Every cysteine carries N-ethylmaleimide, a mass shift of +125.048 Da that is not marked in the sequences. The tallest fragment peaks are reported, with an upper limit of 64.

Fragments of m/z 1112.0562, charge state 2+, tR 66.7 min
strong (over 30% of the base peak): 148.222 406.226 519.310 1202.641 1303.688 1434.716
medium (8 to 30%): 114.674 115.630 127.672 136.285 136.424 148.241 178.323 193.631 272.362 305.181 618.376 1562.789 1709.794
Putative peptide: ATLNNFQMTENNNLVITSAK - 0.90
PTMs: none | Calculated mass: 2222.1001 Da | Error: -1.0 ppm | Residues whose order the peaks leave open: A1-F6, E10-L14, S18-K20
Peak labels: 305.181: y(3) +SAK, 406.226: y(4) +T, 519.310: y(5) +I, 618.376: y(6) +V, 1202.641: y(11), 1303.688: y(12) +T, 1434.716: y(13) +M, 1562.789: y(14) +Q

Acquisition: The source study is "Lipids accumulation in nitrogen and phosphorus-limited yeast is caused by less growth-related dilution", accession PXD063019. The study covers Yarrowia lipolytica and Rhodotorula toruloides. Digest: trypsin. Which fragmentation method? HCD.